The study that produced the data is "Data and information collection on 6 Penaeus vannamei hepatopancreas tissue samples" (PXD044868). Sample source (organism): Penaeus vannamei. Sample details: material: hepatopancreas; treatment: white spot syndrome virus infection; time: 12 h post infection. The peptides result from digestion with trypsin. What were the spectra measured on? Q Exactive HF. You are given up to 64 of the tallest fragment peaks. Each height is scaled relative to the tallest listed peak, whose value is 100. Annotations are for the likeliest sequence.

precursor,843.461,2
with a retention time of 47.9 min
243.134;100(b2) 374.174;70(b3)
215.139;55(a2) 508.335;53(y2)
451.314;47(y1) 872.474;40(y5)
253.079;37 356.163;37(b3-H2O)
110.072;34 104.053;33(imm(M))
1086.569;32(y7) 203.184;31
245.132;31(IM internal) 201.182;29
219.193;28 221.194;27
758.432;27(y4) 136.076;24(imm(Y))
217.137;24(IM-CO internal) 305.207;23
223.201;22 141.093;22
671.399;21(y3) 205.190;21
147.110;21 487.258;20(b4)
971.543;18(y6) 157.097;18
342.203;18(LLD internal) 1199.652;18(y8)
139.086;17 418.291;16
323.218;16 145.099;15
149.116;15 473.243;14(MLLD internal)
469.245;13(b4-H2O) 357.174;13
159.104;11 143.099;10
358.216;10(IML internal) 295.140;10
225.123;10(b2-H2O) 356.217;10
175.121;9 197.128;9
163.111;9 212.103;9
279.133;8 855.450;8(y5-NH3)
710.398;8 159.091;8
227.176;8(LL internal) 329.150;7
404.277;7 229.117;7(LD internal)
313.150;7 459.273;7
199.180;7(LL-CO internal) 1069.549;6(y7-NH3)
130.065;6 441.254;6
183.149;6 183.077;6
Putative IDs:
1. EIMLLDVNSYGK(itraq8), probability 0.99
PTMs: an iTRAQ 8-plex tag on K12
Formula: C68[13C]7H124N17[15N]O23S
Monoisotopic mass: 1684.9013 Da
Bonds covered: 10 of 11
Taxon: Penaeus vannamei
Residues whose order the peaks leave open: E1-I2